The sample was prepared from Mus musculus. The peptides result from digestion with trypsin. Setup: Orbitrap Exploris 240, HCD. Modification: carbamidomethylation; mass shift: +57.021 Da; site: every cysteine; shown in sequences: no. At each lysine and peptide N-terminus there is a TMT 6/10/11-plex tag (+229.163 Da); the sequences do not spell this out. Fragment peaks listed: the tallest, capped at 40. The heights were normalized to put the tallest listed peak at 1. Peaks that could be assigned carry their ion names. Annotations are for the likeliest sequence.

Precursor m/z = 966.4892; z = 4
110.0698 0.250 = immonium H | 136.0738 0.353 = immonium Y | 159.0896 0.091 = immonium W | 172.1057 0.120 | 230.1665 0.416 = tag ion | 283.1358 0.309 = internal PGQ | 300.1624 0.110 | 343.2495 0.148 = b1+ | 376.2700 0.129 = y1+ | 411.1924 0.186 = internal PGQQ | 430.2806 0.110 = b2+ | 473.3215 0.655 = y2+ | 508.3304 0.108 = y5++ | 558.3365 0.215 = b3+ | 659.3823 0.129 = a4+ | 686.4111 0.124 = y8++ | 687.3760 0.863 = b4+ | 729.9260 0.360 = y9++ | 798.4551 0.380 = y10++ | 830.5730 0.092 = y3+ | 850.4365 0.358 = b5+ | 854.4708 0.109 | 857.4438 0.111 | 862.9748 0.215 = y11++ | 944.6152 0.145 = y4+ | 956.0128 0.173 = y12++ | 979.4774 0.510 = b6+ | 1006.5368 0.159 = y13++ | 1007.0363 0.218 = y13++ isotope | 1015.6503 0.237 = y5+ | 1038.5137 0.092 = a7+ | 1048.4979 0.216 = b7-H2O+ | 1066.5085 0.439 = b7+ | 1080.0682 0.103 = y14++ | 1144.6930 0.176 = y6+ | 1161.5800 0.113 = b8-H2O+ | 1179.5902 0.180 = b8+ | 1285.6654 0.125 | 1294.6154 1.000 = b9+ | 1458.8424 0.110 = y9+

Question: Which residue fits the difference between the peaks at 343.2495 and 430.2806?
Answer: Gap of 87.0311 observed, consistent with residue mass 87.0320 for serine (S).

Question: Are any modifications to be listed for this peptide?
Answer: Negative.

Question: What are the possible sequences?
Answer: LSQEYESIDPGQQFTWEHSNLEANKPK
Conf.: near certain